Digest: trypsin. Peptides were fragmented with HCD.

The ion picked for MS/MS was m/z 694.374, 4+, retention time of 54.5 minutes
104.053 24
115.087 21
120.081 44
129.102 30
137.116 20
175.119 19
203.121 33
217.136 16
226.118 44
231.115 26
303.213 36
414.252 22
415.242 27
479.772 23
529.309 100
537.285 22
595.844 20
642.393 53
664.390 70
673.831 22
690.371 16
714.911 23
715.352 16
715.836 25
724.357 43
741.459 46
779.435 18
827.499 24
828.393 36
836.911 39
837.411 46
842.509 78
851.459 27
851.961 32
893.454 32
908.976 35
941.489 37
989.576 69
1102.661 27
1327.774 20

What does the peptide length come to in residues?
Number of residues: 24.

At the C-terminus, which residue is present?
Arginine, symbol R.

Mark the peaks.
529.309 (y4) | 842.509 (y7) | 664.390 (y11^2) | 989.576 (y8) | 642.393 (y5) | 837.411 (b15^2 iso1) | 741.459 (y6) | 120.081 (immonium F) | 226.118 (int PQ) | 724.357 (b13^2) | 836.911 (b15^2) | 828.393 (b15-NH3^2) | 303.213 (y2) | 908.976 (y16^2) | 851.961 (y15^2 iso1) | 893.454 (b16^2) | 129.102 (b2^2) | 1102.661 (y9) | 851.459 (y15^2) | 104.053 (immonium M) | 827.499 (b7) | 714.911 (y12^2) | 479.772 (b8^2) | 673.831 (b12^2) | 537.285 (b9^2) | 414.252 (b7^2) | 1327.774 (y11) | 175.119 (y1) | 779.435 (y13^2) | 715.352 (b13-H2O^2)

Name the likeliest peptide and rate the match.
KKKIEEAMDGSETPQLFTVLPEKR, very high, 99%

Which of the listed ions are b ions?
b2, b7, b8, b9, b12, b13, b15 and b16.

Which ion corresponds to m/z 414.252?
The peak at m/z 414.252 comes from b7^2, that is, the first 7 residues (KKKIEEA), charge 2+.